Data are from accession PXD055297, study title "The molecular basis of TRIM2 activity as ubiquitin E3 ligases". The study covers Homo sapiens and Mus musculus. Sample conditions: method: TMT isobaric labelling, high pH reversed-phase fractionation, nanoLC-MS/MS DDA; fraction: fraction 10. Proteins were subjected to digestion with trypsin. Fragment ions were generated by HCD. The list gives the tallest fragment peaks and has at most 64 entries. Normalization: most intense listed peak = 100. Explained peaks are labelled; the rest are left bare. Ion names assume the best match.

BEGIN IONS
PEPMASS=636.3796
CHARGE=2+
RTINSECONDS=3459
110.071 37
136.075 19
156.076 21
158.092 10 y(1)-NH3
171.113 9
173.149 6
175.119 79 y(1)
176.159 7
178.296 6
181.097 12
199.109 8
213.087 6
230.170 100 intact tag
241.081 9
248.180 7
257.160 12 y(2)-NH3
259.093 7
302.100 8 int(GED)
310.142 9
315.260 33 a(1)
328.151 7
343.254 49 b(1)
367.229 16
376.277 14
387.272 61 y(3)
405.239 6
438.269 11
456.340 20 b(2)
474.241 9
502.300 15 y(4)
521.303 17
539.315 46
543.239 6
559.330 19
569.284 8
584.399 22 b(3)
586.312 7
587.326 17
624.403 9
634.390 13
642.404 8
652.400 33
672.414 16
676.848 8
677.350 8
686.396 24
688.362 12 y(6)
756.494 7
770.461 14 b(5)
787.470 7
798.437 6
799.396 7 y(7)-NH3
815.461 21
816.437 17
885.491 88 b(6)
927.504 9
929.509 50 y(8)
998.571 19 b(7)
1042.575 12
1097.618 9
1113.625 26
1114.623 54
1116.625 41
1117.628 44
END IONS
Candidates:
1. (+229.16)-ILQGEDIVR (99%)
Chemical formula: C53[13C]4H99N14[15N]O17; Precursor mass error: -0.1 ppm; Intensity explained: 46%; Observed mass: 1270.745 Da